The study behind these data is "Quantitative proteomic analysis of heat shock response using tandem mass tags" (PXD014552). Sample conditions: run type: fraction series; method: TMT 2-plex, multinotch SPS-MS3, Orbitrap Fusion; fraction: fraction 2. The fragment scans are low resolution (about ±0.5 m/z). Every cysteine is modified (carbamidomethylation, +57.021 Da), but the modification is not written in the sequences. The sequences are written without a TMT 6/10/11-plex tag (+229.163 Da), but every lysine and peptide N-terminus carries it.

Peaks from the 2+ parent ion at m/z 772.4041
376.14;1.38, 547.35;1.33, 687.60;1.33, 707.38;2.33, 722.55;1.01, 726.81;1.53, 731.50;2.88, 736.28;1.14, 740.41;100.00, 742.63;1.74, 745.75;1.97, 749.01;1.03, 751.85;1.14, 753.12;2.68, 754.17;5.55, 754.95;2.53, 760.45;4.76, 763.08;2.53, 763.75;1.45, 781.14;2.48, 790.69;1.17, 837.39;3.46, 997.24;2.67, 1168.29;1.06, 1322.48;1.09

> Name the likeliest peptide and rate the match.
M(ox)AVCPNYSK
Est. probability: 95%

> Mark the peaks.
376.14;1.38 [n/a], 547.35;1.33 [n/a], 687.60;1.33 [n/a], 707.38;2.33 [b4], 722.55;1.01 [n/a], 726.81;1.53 [n/a], 731.50;2.88 [n/a], 736.28;1.14 [n/a], 740.41;100.00 [y4], 742.63;1.74 [n/a], 745.75;1.97 [n/a], 749.01;1.03 [n/a], 751.85;1.14 [n/a], 753.12;2.68 [n/a], 754.17;5.55 [n/a], 754.95;2.53 [n/a], 760.45;4.76 [n/a], 763.08;2.53 [n/a], 763.75;1.45 [n/a], 781.14;2.48 [n/a], 790.69;1.17 [n/a], 837.39;3.46 [y5], 997.24;2.67 [y6], 1168.29;1.06 [n/a], 1322.48;1.09 [n/a]

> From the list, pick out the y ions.
y4, y5 and y6.

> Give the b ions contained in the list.
b4.

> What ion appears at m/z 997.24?
You are looking at y6 at m/z 997.24, which corresponds to the last 6 residues (CPNYSK), charge 1+.

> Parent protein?
Aromatic amino acid aminotransferase 2 (ARO9, P38840), residues 466 to 474.